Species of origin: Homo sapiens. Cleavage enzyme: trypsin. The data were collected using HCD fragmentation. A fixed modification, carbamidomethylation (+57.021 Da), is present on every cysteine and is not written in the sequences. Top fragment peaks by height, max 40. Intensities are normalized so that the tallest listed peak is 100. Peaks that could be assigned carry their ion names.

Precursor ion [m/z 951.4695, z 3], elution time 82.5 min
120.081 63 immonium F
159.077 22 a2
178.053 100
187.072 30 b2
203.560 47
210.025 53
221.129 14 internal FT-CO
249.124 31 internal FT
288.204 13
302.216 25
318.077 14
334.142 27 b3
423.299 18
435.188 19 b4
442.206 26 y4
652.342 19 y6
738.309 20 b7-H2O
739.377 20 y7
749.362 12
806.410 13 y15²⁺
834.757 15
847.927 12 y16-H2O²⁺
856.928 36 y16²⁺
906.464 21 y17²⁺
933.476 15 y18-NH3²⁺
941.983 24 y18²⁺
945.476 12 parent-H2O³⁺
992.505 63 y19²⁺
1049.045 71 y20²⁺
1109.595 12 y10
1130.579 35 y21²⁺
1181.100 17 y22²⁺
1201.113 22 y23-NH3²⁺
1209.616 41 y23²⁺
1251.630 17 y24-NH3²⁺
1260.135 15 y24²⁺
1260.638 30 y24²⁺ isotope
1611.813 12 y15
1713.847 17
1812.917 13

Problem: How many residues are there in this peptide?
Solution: Length: 27 residues.

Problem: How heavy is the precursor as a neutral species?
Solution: It comes to 2851.387 Da, via (m/z − 1.00728) × 3.

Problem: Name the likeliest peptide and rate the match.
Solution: GEFTGTYITAVTATSNEIKESPLHGTQ, 0.99

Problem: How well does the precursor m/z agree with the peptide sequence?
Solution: The expected m/z is 951.4698, making the error -0.3 ppm.

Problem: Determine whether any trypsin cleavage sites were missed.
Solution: Cleavage was missed after K19, for a total of 1.

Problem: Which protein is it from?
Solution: Avidin (AVD, P02701, Gallus gallus), residues 51 to 77.

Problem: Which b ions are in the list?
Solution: b2, b3 and b4.